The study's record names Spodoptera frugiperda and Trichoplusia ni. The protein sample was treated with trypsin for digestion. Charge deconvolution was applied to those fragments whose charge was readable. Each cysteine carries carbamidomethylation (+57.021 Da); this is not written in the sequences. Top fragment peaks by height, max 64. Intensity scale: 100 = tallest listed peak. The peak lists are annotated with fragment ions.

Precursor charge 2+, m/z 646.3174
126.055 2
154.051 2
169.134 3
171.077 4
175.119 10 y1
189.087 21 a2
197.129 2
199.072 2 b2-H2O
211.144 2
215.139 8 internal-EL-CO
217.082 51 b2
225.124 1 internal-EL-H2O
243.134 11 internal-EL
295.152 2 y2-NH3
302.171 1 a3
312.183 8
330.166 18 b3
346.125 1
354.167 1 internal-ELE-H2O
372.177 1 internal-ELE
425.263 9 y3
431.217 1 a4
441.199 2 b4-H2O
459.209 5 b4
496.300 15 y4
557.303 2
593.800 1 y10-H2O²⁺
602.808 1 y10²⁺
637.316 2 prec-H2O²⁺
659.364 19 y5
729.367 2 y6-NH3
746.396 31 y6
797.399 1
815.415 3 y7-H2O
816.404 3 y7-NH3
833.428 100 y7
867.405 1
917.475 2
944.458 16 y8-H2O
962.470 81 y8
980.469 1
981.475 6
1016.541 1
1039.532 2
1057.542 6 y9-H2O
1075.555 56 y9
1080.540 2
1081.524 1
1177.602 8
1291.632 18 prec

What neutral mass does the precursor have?
1290.620 Da, which is the difference m/z − 1.00728 multiplied by 2.

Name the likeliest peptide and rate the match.
SELESSYALHR
Chance of being right: 99%

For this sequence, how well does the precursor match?
By calculation the m/z is 646.3175, which means an error of -0.1 ppm.

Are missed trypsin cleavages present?
Missed cleavages: none.

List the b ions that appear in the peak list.
b2, b3 and b4.